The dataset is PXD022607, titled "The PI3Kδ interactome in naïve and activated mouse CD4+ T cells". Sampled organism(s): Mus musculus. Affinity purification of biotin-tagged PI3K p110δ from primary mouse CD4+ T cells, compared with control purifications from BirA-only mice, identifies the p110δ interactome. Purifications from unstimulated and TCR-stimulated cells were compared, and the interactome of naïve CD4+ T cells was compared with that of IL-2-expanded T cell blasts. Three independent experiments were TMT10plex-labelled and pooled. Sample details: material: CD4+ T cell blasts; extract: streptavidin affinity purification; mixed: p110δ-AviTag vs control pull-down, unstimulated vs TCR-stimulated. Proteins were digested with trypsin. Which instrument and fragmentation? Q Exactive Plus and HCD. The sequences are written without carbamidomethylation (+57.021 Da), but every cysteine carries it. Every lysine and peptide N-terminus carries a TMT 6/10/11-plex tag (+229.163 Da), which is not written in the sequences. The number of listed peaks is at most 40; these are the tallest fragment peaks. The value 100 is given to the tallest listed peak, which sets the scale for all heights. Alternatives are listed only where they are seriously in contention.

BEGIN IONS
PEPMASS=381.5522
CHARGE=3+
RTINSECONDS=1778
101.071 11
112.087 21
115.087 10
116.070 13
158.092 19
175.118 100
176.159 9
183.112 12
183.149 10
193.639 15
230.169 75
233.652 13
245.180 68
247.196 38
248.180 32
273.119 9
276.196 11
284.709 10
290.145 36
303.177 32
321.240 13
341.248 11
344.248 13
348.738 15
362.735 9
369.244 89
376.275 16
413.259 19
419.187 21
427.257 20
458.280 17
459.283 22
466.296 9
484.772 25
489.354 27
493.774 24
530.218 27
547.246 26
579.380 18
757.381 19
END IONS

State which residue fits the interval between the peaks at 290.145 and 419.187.
The spacing comes out at 129.042. That corresponds to glutamate (E), residue mass 129.043.

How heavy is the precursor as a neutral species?
1141.635 Da, found by subtracting 1.00728 from the m/z and multiplying the difference by 3.

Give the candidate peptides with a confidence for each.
{"RPLQEDR": 0.99}

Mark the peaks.
y1 (175.118), intact tag (230.169), y2 (290.145), y4-17 (530.218), y4 (547.246), b6(2+) (484.772), y3 (419.187), Imm-R-17 (112.087), b5(2+) (427.257), y6 (757.381), y1-17 (158.092), b3-17 (579.380), b1(2+) (193.639), b2-17(2+) (233.652), Imm-Q (101.071), b4(2+) (362.735), b2-17 (466.296), y2-17 (273.119)

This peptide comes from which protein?
Protein Wiz (Wiz, O88286), residues 1390 to 1396; it is shared, with other genes numbering 1.

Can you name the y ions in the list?
y1, y2, y3, y4 and y6.

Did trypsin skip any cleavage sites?
None present.

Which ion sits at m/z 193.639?
The peak at m/z 193.639 is assigned to b1(2+), which represents the first residue (R), charge 2+.